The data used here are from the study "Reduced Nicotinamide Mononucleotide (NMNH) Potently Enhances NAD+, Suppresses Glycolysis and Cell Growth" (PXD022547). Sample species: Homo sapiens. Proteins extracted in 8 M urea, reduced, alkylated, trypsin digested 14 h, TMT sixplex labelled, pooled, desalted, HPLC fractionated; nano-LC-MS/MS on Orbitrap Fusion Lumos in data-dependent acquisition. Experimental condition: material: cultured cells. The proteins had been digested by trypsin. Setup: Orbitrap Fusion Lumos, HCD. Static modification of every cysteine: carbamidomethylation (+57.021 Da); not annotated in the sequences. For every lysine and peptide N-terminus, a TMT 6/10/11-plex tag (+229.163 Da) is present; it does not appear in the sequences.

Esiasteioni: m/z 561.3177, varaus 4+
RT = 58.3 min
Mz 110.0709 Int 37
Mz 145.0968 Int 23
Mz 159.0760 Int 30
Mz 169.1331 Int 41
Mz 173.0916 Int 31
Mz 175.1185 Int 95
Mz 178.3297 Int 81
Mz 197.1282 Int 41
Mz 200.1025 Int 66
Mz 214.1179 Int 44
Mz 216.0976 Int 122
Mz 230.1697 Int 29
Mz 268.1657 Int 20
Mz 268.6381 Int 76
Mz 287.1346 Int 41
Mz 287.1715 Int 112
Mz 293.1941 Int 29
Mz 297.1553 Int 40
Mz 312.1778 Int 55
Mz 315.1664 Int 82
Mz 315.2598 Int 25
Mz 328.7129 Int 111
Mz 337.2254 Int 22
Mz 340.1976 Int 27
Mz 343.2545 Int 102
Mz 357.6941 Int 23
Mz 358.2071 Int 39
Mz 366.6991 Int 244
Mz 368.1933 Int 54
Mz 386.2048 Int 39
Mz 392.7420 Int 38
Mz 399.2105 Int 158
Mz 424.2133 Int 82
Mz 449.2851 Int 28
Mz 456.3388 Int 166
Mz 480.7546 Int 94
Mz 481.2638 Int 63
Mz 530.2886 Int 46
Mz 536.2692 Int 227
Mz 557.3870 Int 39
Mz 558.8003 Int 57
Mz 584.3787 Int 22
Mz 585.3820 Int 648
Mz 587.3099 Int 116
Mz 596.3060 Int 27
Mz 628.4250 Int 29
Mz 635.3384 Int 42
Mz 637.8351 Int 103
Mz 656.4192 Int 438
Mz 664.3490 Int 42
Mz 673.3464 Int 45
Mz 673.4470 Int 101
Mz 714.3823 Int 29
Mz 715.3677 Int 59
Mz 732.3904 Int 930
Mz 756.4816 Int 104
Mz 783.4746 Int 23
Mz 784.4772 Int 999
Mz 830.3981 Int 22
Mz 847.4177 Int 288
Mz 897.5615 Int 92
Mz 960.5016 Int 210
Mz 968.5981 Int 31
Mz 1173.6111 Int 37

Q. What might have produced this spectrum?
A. LLEAQIATGGVIDPVHSHR
Match probability: 0.99

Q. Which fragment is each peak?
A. imm. H at 110.0709, AT-28 internal at 145.0968, TG internal at 159.0760, PV-28 internal at 169.1331, AT internal at 173.0916, y1 at 175.1185, PV internal at 197.1282, AQ internal at 200.1025, GGV internal at 214.1179, TGG internal at 216.0976, cleaved tag at 230.1697, y4(2+) at 268.6381, ATGG internal at 287.1346, y2 at 312.1778, TGGV internal at 315.1664, a1 at 315.2598, b1 at 343.2545, y6-18(2+) at 357.6941, y6(2+) at 366.6991, y3 at 399.2105, y7(2+) at 424.2133, b2 at 456.3388, y8(2+) at 480.7546, y9(2+) at 530.2886, y4 at 536.2692, a3 at 557.3870, y10(2+) at 558.8003, b3 at 585.3820, y11(2+) at 587.3099, y17(3+) at 596.3060, a4 at 628.4250, y5 at 635.3384, y12(2+) at 637.8351, b4 at 656.4192, y13-18(2+) at 664.3490, y13(2+) at 673.3464, y6-18 at 714.3823, y6-17 at 715.3677, y6 at 732.3904, a5 at 756.4816, b5 at 784.4772, y7-17 at 830.3981, y7 at 847.4177, b6 at 897.5615, y8 at 960.5016, b7 at 968.5981, y11 at 1173.6111

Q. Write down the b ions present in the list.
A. b1, b2, b3, b4, b5, b6 and b7.

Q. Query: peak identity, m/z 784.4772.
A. The peak at m/z 784.4772 comes from b5, that is, the first 5 residues (LLEAQ), charge 1+.

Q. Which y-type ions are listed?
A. y1, y2, y3, y4, y5, y6, y7, y8, y9, y10, y11, y12, y13 and y17.

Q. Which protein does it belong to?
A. Plectin (PLEC, Q15149), residues 2942 to 2960; it is shared, with other genes numbering 1.